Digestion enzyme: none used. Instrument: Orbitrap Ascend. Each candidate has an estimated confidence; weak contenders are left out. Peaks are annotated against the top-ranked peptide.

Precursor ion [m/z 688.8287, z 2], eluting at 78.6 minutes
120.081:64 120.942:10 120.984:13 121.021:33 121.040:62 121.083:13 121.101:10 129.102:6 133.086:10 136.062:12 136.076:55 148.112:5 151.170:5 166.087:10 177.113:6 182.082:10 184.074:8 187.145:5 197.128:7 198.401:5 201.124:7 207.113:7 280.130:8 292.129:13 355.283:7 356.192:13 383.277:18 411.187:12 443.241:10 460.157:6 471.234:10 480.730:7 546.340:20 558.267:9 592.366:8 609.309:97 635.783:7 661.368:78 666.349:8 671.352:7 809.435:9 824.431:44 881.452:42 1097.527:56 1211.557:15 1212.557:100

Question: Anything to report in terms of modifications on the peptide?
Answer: No.

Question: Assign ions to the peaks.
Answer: y1 = 166.087, y2 = 280.130, b3 = 383.277, b4 = 546.340, b5 = 661.368, b6 = 824.431, b7 = 881.452, b9 = 1097.527, a3 = 355.283, imm. F = 120.081, imm. Y = 136.076

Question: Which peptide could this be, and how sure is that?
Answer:
#1 RIIYDYGTDNF 0.99

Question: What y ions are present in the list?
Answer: y1 and y2.

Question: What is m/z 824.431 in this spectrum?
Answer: m/z 824.431 is identified as b6, representing the first 6 residues (RIIYDY), charge 1+.